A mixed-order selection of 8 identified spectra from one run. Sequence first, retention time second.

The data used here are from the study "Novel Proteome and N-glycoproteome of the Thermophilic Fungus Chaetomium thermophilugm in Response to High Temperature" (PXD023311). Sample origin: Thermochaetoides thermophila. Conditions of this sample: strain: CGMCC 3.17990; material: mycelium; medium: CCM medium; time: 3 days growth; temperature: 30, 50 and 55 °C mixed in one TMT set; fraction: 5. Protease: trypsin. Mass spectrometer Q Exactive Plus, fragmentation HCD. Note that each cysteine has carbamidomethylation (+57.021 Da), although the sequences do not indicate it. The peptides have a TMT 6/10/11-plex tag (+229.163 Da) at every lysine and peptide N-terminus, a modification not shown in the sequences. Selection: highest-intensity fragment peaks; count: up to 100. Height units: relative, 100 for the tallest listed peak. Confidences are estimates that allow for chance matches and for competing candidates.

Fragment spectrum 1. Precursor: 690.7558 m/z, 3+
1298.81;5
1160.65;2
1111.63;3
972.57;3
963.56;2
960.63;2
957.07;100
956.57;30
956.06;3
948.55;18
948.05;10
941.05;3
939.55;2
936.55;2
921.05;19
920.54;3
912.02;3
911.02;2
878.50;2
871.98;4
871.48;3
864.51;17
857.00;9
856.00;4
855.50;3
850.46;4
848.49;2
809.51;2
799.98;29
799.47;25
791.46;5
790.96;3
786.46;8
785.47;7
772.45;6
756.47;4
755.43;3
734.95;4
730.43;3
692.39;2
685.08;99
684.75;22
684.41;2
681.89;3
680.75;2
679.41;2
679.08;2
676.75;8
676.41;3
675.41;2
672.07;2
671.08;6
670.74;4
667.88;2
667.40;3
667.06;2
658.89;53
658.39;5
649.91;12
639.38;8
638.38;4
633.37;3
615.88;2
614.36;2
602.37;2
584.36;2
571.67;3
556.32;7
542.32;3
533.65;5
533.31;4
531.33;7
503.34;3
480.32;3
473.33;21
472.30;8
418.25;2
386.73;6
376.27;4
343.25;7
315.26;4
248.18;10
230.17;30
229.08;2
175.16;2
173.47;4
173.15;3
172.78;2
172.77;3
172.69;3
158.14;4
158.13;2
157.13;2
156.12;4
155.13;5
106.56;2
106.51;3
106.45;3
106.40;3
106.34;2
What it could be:
1. LESGRPLEKEPK (99%)
Ion assignments: 376.27 = y(1), 473.33 = y(2), 602.37 = y(3), 480.32 = y(4)++, 1298.81 = y(7), 649.91 = y(7)++, 756.47 = y(9)++, 799.98 = y(10)++, 533.65 = y(10)+++, 864.51 = y(11)++, 343.25 = b(1), 472.30 = b(2), 772.45 = b(5), 386.73 = b(5)++, 1111.63 = b(8), 556.32 = b(8)++, 734.95 = b(9)++, 799.47 = b(10)++, 584.36 = y(3)-H2O, 791.46 = y(10)-NH3++, 855.50 = y(11)-H2O++, 856.00 = y(11)-NH3++, 755.43 = b(5)-NH3, 790.96 = b(10)-NH3++, 315.26 = a(1), 531.33 = a(3), 684.75 = precursor-H2O+++, 685.08 = precursor-NH3+++, 230.17 = intact tag
Retention time: 13.1 min

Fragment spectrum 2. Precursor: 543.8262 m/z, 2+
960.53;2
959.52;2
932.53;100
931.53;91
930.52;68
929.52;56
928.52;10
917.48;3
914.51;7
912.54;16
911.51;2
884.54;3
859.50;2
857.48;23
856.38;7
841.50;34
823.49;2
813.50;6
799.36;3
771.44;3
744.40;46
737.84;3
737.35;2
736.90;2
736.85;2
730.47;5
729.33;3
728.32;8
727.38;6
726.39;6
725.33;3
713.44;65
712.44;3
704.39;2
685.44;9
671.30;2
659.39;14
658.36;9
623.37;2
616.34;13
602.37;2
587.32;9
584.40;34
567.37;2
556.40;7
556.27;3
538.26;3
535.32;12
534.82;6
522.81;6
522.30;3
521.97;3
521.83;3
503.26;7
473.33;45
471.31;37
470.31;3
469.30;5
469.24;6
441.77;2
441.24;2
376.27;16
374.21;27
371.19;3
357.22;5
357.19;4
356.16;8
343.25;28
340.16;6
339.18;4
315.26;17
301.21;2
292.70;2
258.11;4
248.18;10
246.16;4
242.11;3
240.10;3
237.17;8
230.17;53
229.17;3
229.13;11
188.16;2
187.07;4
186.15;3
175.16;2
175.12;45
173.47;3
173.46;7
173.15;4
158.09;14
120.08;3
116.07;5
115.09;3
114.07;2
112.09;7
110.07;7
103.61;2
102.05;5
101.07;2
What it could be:
1. IQLEQAR (99%)
Ion assignments: 175.12 = y(1), 246.16 = y(2), 374.21 = y(3), 503.26 = y(4), 616.34 = y(5), 744.40 = y(6), 343.25 = b(1), 471.31 = b(2), 584.40 = b(3), 713.44 = b(4), 841.50 = b(5), 912.54 = b(6), 158.09 = y(1)-NH3, 229.13 = y(2)-NH3, 357.19 = y(3)-NH3, 726.39 = y(6)-H2O, 727.38 = y(6)-NH3, 567.37 = b(3)-NH3, 823.49 = b(5)-H2O, 315.26 = a(1), 556.40 = a(3), 685.44 = a(4), 813.50 = a(5), 884.54 = a(6), 534.82 = precursor-H2O++, 535.32 = precursor-NH3++, 371.19 = int. QLE, 101.07 = immonium Q, 102.05 = immonium E, 112.09 = immonium R-NH3, 230.17 = intact tag
Retention time: 15.0 min

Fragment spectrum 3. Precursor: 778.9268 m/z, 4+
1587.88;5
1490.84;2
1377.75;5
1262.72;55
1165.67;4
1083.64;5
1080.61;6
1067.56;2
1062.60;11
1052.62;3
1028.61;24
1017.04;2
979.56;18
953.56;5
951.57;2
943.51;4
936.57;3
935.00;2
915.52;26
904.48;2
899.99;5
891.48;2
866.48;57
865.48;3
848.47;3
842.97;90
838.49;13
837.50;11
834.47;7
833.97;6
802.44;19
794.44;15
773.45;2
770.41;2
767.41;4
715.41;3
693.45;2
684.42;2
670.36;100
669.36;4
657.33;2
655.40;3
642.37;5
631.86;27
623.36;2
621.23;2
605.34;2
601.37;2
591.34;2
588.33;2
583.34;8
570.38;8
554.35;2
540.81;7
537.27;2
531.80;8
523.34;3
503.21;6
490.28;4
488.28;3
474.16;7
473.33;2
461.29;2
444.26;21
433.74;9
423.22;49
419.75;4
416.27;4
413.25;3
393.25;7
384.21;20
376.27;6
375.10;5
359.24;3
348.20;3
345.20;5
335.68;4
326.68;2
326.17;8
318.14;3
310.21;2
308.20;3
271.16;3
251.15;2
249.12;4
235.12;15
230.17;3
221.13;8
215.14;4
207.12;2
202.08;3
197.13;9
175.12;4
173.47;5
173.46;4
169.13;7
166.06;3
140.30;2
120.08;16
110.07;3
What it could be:
1. DVPEPVLTFSNPPLDPHLLSNIELAR (99%)
Ion assignments: 175.12 = y(1), 359.24 = y(3), 488.28 = y(4), 601.37 = y(5), 715.41 = y(6), 802.44 = y(7), 915.52 = y(8), 1028.61 = y(9), 1165.67 = y(10), 583.34 = y(10)++, 1262.72 = y(11), 631.86 = y(11)++, 1377.75 = y(12), 1490.84 = y(13), 1587.88 = y(14), 794.44 = y(14)++, 842.97 = y(15)++, 899.99 = y(16)++, 943.51 = y(17)++, 1017.04 = y(18)++, 1067.56 = y(19)++, 345.20 = b(1), 444.26 = b(2), 670.36 = b(4), 767.41 = b(5), 866.48 = b(6), 979.56 = b(7), 1080.61 = b(8), 833.97 = y(15)-H2O++, 891.48 = y(16)-NH3++, 935.00 = y(17)-NH3++, 848.47 = b(6)-H2O, 1062.60 = b(8)-H2O, 416.27 = a(2), 642.37 = a(4), 838.49 = a(6), 951.57 = a(7), 1052.62 = a(8), 169.13 = int. VP-CO, 197.13 = int. VP, 202.08 = int. SN, 207.12 = int. PH-CO, 215.14 = int. LT, 221.13 = int. TF-CO, 235.12 = int. PH, 249.12 = int. TF, 251.15 = int. HL, 308.20 = int. PPL, 310.21 = int. PVL, 326.17 = int. VPE, 348.20 = int. PHL, 423.22 = int. VPEP, 461.29 = int. PHLL, 657.33 = int. PPLDPH, 110.07 = immonium H, 120.08 = immonium F, 230.17 = intact tag, 834.47 = y(15)-H2O++ 13C
Retention time: 33.2 min

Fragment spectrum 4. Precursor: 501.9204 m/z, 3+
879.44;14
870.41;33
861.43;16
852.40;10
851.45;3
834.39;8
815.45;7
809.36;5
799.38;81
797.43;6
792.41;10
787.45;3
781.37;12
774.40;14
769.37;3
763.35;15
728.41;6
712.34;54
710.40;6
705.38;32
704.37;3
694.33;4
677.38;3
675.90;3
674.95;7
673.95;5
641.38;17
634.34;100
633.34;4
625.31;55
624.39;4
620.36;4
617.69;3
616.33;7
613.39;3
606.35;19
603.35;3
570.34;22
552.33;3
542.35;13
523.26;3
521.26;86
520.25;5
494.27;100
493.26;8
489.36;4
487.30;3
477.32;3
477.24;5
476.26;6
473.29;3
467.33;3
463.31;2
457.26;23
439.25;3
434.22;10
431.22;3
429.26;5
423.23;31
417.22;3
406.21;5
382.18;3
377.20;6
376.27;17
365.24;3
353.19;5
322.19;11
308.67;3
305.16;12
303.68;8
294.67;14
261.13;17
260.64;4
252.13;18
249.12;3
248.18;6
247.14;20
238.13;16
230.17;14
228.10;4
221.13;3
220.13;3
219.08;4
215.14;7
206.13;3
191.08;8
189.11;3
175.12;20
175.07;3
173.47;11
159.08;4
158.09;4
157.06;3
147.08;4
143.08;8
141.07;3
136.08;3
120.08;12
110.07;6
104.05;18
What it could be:
1. M[Oxidation]GSIASSMATFR (99%)
Ion assignments: 175.12 = y(1), 322.19 = y(2), 423.23 = y(3), 494.27 = y(4), 625.31 = y(5), 712.34 = y(6), 799.38 = y(7), 870.41 = y(8), 377.20 = b(1), 434.22 = b(2), 521.26 = b(3), 634.34 = b(4), 705.38 = b(5), 792.41 = b(6), 879.44 = b(7), 158.09 = y(1)-NH3, 305.16 = y(2)-NH3, 406.21 = y(3)-NH3, 476.26 = y(4)-H2O, 477.24 = y(4)-NH3, 694.33 = y(6)-H2O, 781.37 = y(7)-H2O, 852.40 = y(8)-H2O, 457.26 = b(3)-CH4SO, 570.34 = b(4)-CH4SO, 616.33 = b(4)-H2O, 641.38 = b(5)-CH4SO, 728.41 = b(6)-CH4SO, 774.40 = b(6)-H2O, 815.45 = b(7)-CH4SO, 861.43 = b(7)-H2O, 493.26 = a(3), 606.35 = a(4), 677.38 = a(5), 851.45 = a(7), 141.07 = int. AS-H2O, 147.08 = int. SS-CO, 157.06 = int. SS-H2O, 159.08 = int. AS, 175.07 = int. SS, 191.08 = int. SM-CO, 219.08 = int. SM, 221.13 = int. TF-CO, 249.12 = int. TF, 104.05 = immonium M, 120.08 = immonium F, 230.17 = intact tag
Retention time: 21.4 min

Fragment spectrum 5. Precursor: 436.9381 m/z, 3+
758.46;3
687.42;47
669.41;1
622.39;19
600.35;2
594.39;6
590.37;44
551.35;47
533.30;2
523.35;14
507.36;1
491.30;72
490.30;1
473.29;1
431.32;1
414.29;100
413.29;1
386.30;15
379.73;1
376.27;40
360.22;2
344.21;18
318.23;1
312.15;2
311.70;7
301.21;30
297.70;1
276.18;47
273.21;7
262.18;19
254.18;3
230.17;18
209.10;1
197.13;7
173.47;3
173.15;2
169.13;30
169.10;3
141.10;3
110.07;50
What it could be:
1. AIHAPVDK (99%)
Ion assignments: 376.27 = y(1), 491.30 = y(2), 590.37 = y(3), 687.42 = y(4), 344.21 = y(4)++, 758.46 = y(5), 379.73 = y(5)++, 301.21 = b(1), 414.29 = b(2), 551.35 = b(3), 276.18 = b(3)++, 622.39 = b(4), 311.70 = b(4)++, 360.22 = b(5)++, 473.29 = y(2)-H2O, 669.41 = y(4)-H2O, 273.21 = a(1), 386.30 = a(2), 523.35 = a(3), 594.39 = a(4), 141.10 = int. AP-CO, 169.10 = int. AP, 169.13 = int. PV-CO, 197.13 = int. PV, 209.10 = int. HA, 312.15 = int. PVD, 110.07 = immonium H, 230.17 = intact tag
Retention time: 12.3 min

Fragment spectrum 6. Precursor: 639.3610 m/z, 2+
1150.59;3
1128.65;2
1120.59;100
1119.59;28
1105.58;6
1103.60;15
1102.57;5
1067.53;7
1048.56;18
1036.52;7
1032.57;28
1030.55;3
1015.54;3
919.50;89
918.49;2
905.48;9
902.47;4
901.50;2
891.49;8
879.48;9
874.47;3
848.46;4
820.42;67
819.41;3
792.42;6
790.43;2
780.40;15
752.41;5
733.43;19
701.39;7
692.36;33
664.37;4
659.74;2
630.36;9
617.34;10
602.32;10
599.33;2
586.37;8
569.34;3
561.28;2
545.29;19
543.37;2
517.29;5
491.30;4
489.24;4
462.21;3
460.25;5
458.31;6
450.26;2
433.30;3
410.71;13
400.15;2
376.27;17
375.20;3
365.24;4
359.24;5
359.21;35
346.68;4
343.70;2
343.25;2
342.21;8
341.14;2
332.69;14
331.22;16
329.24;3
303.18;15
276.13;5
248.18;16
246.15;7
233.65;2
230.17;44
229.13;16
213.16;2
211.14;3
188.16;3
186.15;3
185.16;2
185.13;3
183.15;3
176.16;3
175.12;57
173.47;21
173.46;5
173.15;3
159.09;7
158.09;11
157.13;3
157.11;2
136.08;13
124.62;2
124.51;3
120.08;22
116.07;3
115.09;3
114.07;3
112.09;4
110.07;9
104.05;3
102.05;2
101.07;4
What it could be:
1. EWFQVLAR (99%)
Ion assignments: 175.12 = y(1), 246.15 = y(2), 359.24 = y(3), 458.31 = y(4), 586.37 = y(5), 733.43 = y(6), 359.21 = b(1), 545.29 = b(2), 692.36 = b(3), 820.42 = b(4), 1032.57 = b(6), 1103.60 = b(7), 157.11 = y(1)-H2O, 158.09 = y(1)-NH3, 229.13 = y(2)-NH3, 342.21 = y(3)-NH3, 569.34 = y(5)-NH3, 1015.54 = b(6)-NH3, 331.22 = a(1), 517.29 = a(2), 664.37 = a(3), 792.42 = a(4), 630.36 = precursor-H2O++, 157.13 = int. LA-CO, 185.13 = int. LA, 185.16 = int. VL-CO, 213.16 = int. VL, 276.13 = int. FQ, 375.20 = int. FQV, 462.21 = int. WFQ, 561.28 = int. WFQV, 101.07 = immonium Q, 102.05 = immonium E, 112.09 = immonium R-NH3, 120.08 = immonium F, 159.09 = immonium W, 230.17 = intact tag
Retention time: 31.3 min

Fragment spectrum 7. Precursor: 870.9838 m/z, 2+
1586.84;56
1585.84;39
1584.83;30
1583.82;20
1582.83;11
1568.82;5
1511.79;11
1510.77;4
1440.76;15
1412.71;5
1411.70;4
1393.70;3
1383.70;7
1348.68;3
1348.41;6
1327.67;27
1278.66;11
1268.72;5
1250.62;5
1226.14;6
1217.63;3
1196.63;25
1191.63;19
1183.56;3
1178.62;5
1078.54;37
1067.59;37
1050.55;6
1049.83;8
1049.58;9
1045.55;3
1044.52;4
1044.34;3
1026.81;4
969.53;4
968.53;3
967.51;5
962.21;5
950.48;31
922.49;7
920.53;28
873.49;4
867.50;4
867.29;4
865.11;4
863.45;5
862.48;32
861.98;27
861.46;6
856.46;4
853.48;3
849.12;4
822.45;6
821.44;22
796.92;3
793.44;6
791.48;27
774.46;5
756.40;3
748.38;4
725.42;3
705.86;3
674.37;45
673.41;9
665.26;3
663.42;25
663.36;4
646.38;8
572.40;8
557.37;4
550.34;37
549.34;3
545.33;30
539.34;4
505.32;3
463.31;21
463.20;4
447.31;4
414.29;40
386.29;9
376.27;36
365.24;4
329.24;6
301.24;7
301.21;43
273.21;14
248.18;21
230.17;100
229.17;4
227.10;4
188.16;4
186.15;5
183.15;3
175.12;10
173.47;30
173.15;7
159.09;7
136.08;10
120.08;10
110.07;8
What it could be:
1. ALMEFEQLSSK (99%)
Ion assignments: 376.27 = y(1), 463.31 = y(2), 550.34 = y(3), 663.42 = y(4), 791.48 = y(5), 920.53 = y(6), 1067.59 = y(7), 1196.63 = y(8), 1327.67 = y(9), 1440.76 = y(10), 301.21 = b(1), 414.29 = b(2), 545.33 = b(3), 674.37 = b(4), 821.44 = b(5), 950.48 = b(6), 1078.54 = b(7), 1191.63 = b(8), 1278.66 = b(9), 774.46 = y(5)-NH3, 1049.58 = y(7)-H2O, 1178.62 = y(8)-H2O, 273.21 = a(1), 386.29 = a(2), 646.38 = a(4), 793.44 = a(5), 922.49 = a(6), 1050.55 = a(7), 861.98 = precursor-H2O++, 862.48 = precursor-NH3++, 120.08 = immonium F, 230.17 = intact tag
Retention time: 30.4 min

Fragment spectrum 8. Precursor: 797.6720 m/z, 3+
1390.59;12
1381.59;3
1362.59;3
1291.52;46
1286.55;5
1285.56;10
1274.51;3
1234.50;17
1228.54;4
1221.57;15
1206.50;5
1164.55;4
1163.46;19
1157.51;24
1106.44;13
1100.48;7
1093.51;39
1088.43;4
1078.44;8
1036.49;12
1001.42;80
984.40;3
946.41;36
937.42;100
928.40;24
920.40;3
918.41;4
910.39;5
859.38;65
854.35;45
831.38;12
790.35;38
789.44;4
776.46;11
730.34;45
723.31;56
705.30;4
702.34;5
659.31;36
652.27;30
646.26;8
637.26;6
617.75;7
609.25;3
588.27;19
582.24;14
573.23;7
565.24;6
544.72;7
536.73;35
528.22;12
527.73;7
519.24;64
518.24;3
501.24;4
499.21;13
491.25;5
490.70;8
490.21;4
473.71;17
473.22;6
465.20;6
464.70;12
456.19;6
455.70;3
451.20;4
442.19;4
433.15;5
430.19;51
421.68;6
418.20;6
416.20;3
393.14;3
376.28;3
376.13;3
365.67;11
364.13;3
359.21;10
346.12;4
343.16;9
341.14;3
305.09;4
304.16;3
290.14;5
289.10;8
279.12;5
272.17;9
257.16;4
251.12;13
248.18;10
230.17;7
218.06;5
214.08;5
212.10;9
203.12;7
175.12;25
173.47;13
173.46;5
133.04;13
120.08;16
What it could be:
1. ECPNESCGAGVFMASM[Oxidation]QDR (99%)
Ion assignments: 175.12 = y(1), 290.14 = y(2), 418.20 = y(3), 565.24 = y(4), 652.27 = y(5), 723.31 = y(6), 854.35 = y(7), 1001.42 = y(8), 1100.48 = y(9), 1157.51 = y(10), 1228.54 = y(11), 1285.56 = y(12), 359.21 = b(1), 519.24 = b(2), 730.34 = b(4), 859.38 = b(5), 946.41 = b(6), 1106.44 = b(7), 1163.46 = b(8), 1234.50 = b(9), 1291.52 = b(10), 1390.59 = b(11), 501.24 = y(4)-CH4SO, 588.27 = y(5)-CH4SO, 659.31 = y(6)-CH4SO, 705.30 = y(6)-H2O, 790.35 = y(7)-CH4SO, 937.42 = y(8)-CH4SO, 1036.49 = y(9)-CH4SO, 1093.51 = y(10)-CH4SO, 1164.55 = y(11)-CH4SO, 1221.57 = y(12)-CH4SO, 1381.59 = y(13)-CH4SO, 928.40 = b(6)-H2O, 1088.43 = b(7)-H2O, 1274.51 = b(10)-NH3, 491.25 = a(2), 702.34 = a(4), 831.38 = a(5), 918.41 = a(6), 1078.44 = a(7), 1206.50 = a(9), 1362.59 = a(11), 212.10 = int. PN, 218.06 = int. CG, 251.12 = int. FM-CO, 279.12 = int. FM, 289.10 = int. CGA, 304.16 = int. GVF, 305.09 = int. SCG, 341.14 = int. PNE, 346.12 = int. CGAG, 376.13 = int. SCGA, 120.08 = immonium F, 133.04 = immonium C(cam), 230.17 = intact tag
Retention time: 18.7 min